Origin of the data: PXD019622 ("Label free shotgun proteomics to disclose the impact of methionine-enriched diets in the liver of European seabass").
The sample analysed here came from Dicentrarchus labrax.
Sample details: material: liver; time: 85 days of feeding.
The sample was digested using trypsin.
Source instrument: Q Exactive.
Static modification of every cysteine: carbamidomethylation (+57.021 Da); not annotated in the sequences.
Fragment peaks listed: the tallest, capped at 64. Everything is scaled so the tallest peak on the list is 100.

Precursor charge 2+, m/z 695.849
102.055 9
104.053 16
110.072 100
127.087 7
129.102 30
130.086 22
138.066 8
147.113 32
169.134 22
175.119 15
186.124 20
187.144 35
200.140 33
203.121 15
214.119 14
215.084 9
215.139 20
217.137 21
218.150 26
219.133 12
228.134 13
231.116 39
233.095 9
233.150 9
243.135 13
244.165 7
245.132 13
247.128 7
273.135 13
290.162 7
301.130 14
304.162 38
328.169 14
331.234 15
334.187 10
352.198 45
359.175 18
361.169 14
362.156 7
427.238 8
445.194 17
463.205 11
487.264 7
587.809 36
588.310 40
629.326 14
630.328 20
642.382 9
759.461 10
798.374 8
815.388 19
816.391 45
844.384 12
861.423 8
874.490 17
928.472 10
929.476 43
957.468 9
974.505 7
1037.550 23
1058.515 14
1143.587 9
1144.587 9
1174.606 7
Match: NILEEAQGYEPK
ID confidence: tentative, 40%
Lower-ranked matches: MVSPIESAEDLAK with an M+1 precursor, doubtful, 10%
More than one sequence is compatible with the scan.
Precursor neutral mass: 1389.683 Da
Labelled peaks (first sequence):
102.055 9 imm. E
104.053 16 ?
110.072 100 ?
127.087 7 ?
129.102 30 y1-H2O
130.086 22 y1-NH3
138.066 8 ?
147.113 32 y1
169.134 22 ?
175.119 15 ?
186.124 20 ?
187.144 35 ?
200.140 33 a2
203.121 15 ?
214.119 14 ?
215.084 9 ?
215.139 20 ?
217.137 21 ?
218.150 26 ?
219.133 12 ?
228.134 13 b2
231.116 39 ?
233.095 9 ?
233.150 9 ?
243.135 13 ?
244.165 7 y2
245.132 13 ?
247.128 7 ?
273.135 13 ?
290.162 7 ?
301.130 14 ?
304.162 38 ?
328.169 14 ?
331.234 15 ?
334.187 10 ?
352.198 45 ?
359.175 18 ?
361.169 14 ?
362.156 7 ?
427.238 8 ?
445.194 17 ?
463.205 11 ?
487.264 7 ?
587.809 36 ?
588.310 40 ?
629.326 14 ?
630.328 20 ?
642.382 9 ?
759.461 10 ?
798.374 8 ?
815.388 19 ?
816.391 45 ?
844.384 12 ?
861.423 8 ?
874.490 17 ?
928.472 10 ?
929.476 43 ?
957.468 9 ?
974.505 7 ?
1037.550 23 ?
1058.515 14 ?
1143.587 9 ?
1144.587 9 ?
1174.606 7 ?